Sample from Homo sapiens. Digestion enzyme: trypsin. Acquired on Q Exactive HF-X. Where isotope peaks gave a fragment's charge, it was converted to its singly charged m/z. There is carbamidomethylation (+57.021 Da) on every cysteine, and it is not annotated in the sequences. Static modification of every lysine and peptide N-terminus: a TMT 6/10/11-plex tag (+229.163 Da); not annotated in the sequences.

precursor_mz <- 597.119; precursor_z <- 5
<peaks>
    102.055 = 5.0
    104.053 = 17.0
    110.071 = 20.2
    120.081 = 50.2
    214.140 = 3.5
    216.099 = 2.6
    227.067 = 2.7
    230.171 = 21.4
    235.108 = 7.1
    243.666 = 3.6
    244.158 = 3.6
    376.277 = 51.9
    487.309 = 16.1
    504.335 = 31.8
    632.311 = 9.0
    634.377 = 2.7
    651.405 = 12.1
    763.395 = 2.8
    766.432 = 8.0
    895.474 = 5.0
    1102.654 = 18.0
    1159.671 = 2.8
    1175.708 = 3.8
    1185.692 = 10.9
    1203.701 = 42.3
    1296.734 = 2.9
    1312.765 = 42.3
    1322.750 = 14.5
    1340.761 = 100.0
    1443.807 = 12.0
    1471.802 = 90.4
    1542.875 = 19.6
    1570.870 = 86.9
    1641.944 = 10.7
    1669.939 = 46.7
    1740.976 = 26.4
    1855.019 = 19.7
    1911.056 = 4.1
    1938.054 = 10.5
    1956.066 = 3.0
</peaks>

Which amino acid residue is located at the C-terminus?
K = lysine.

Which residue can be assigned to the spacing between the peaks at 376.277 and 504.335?
The residue mass of glutamine (Q) is 128.059, which matches the gap of 128.058.

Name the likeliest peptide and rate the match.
{"ASEDLKTHMVVANTMEDFQK": 0.99}

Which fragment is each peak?
- Imm-E, 102.055
- Imm-M, 104.053
- Imm-H, 110.071
- Imm-F, 120.081
- int NT, 216.099
- intact tag, 230.171
- y2-NH3 2+, 244.158
- y1, 376.277
- y2-NH3, 487.309
- y2, 504.335
- b4, 632.311
- y3-NH3, 634.377
- y3, 651.405
- y4, 766.432
- y5, 895.474
- b6, 1102.654
- a7, 1175.708
- b7-H2O, 1185.692
- b7, 1203.701
- a8, 1312.765
- b8-H2O, 1322.750
- b8, 1340.761
- a9, 1443.807
- b9, 1471.802
- a10, 1542.875
- b10, 1570.870
- a11, 1641.944
- b11, 1669.939
- b12, 1740.976
- b13, 1855.019
- b14-H2O, 1938.054
- b14, 1956.066

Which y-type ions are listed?
y1, y2, y3, y4 and y5.

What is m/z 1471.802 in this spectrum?
m/z 1471.802 is labelled b9, which refers to the first 9 residues (ASEDLKTHM), charge 1+.

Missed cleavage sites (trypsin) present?
Yes: after K6 (1 in all).